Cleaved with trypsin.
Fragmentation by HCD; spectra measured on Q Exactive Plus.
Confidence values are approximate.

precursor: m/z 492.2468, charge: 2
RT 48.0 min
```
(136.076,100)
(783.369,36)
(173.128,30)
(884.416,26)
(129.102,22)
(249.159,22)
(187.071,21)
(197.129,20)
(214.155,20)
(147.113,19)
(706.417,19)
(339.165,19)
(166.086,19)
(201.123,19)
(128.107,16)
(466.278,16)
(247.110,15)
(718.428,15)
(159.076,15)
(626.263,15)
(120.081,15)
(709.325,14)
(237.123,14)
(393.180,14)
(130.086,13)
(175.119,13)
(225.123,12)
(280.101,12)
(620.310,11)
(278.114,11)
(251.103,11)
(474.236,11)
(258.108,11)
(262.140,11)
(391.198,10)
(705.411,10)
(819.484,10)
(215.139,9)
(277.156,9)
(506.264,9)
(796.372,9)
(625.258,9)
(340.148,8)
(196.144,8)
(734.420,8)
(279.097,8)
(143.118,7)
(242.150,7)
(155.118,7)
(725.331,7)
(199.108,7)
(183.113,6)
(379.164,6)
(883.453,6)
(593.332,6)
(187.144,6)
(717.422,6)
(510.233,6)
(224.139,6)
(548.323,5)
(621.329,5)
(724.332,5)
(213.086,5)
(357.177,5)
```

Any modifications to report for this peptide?
The answer is no.

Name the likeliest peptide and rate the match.
* VTYNLMDK, 99%

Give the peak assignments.
129.102,y1-H2O
130.086,y1-NH3
136.076,immonium Y
147.113,y1
173.128,a2
183.113,b2-H2O
201.123,b2
262.140,y2
379.164,internal TYN
391.198,internal YNL
393.180,y3
506.264,y4
620.310,y5
783.369,y6
884.416,y7

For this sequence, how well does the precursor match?
Referenced to the computed m/z of 492.2470, the error is -0.3 ppm.

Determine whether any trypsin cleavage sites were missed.
The peptide contains none.